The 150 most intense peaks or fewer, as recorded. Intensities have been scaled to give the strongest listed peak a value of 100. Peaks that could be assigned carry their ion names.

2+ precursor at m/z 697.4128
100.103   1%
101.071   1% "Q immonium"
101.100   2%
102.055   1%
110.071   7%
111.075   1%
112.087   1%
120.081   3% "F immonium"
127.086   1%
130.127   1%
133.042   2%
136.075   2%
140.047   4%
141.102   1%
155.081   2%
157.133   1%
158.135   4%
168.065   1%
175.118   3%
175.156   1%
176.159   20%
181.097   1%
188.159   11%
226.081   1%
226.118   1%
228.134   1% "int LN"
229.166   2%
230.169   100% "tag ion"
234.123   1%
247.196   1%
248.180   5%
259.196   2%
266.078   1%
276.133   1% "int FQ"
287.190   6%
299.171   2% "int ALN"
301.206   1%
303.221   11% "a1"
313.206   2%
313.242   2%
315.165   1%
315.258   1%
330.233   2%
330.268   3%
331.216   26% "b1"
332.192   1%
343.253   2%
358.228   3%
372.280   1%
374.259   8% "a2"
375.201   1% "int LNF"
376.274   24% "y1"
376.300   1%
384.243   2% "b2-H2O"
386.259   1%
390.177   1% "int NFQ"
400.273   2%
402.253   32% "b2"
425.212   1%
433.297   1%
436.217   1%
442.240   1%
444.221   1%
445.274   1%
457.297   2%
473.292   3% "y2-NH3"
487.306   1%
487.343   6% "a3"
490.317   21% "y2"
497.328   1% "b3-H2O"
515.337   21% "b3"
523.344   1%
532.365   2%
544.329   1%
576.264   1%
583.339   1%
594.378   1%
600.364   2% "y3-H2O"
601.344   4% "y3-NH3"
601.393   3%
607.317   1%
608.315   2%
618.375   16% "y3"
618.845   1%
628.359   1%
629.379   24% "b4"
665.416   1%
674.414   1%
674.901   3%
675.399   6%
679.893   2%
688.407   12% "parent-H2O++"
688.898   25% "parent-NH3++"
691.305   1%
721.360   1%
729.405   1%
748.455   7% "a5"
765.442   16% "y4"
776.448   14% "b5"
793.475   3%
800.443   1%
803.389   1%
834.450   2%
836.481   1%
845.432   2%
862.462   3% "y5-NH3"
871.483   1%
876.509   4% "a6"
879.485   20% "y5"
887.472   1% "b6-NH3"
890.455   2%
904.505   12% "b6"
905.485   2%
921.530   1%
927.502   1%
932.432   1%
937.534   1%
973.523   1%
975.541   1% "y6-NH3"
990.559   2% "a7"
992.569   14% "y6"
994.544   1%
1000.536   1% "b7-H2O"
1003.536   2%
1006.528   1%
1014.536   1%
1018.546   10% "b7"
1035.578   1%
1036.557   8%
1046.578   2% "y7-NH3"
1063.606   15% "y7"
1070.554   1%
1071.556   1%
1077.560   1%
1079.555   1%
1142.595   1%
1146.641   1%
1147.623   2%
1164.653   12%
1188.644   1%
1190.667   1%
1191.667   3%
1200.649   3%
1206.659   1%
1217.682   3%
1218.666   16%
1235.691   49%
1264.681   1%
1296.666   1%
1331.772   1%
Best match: (tmt)-TALNFQNK(tmt)
ID confidence: 99%
Modified residues: a TMT 6/10/11-plex tag on the N-terminus and a TMT 6/10/11-plex tag on K8
Theoretical neutral mass: 1392.8131 Da
Mass error: -1.5 ppm
Share of listed intensity explained: 63%
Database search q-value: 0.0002
Protein match: Dynein axonemal heavy chain 7 (NEMVEDRAFT_v1g246369, A7SNG1)
Location: 822-829
Species: Nematostella vectensis
Precursor neutral mass: 1392.811 Da
Order not fixed by the main ion series: none

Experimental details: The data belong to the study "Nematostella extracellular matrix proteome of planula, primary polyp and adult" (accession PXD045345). The biological source of the sample is Nematostella vectensis. Recorded for this sample: material: decellularized mesoglea (extracellular matrix). Protease: trypsin. Instrument = Q Exactive.